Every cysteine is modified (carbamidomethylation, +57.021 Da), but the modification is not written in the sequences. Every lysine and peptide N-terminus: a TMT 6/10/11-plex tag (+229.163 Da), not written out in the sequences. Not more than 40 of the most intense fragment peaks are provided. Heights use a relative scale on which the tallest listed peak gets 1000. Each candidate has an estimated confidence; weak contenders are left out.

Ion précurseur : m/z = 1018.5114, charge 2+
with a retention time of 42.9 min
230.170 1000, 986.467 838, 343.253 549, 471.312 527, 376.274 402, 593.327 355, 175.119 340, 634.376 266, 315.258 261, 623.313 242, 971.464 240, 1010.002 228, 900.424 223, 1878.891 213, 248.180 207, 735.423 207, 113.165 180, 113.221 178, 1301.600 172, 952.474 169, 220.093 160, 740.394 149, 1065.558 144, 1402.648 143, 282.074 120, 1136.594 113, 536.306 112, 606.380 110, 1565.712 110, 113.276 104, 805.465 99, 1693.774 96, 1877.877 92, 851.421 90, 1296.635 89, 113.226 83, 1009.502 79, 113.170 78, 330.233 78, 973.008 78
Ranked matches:
- LQYTGCIACFGCK (confidence 99%)
Mods: only the fixed ones
Formula: C83[13C]8H144N20[15N]2O24S3
Calculated monoisotopic mass: 2035.0095 Da
Bonds covered: 11 of 12
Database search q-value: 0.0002
Observed mass: 2035.008 Da
Stretches of unproven order: G5-C6
Ion assignments:
230.170	intact tag
315.258	a1
343.253	b1
376.274	y1
471.312	b2
536.306	y2
593.327	y3
606.380	a3
634.376	b3
735.423	b4
740.394	y4
900.424	y5
952.474	b6
971.464	y6
1009.502	p-H2O++
1010.002	p-NH3++
1065.558	b7
1136.594	b8
1296.635	b9
1301.600	y9
1402.648	y10
1565.712	y11
1693.774	y12

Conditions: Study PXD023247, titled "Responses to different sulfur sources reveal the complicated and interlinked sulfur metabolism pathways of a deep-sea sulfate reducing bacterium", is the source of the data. The sample derives from Oceanidesulfovibrio marinus. Proteins were subjected to digestion with trypsin. The fragmentation method was HCD, and the measurements were made on Q Exactive Plus.